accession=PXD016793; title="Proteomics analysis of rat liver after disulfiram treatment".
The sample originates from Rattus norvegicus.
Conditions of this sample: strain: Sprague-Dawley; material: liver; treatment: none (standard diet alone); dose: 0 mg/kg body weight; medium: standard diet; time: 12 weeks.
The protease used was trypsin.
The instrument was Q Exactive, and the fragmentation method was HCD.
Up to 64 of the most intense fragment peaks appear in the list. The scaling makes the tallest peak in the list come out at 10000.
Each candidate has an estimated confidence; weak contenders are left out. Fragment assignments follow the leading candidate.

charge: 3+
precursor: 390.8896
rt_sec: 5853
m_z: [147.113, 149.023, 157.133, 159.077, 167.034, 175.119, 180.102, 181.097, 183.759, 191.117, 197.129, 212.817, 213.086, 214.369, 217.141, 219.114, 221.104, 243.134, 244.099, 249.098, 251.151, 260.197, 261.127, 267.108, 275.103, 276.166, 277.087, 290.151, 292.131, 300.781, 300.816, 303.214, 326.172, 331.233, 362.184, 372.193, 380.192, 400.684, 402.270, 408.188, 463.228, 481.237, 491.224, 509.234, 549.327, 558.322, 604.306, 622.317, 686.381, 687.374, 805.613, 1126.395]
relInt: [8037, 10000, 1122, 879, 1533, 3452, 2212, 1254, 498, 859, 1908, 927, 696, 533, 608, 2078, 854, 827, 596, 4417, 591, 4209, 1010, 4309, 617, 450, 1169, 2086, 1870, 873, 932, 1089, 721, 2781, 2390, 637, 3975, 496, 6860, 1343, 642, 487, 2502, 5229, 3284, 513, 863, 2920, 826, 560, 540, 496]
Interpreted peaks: 147.113 is y1, 260.197 is y2, 331.233 is y3, 402.270 is y4, 267.108 is b2, 380.192 is b3, 509.234 is b4, 622.317 is b5, 249.098 is b2-H2O, 362.184 is b3-H2O, 491.224 is b4-H2O, 604.306 is b5-H2O, 481.237 is a4, 191.117 is FA-CO internal, 219.114 is FA internal, 243.134 is LE internal, 251.151 is HL internal, 290.151 is FAA internal
Peptide call: EHLEIFAAIK
Match confidence: 99%
Chemical formula: C55H87N13O15; Precursor error: +2.1 ppm; Share of listed intensity explained: 55%; Bonds covered: 8 of 9; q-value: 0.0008; Order taken from the database: E1-H2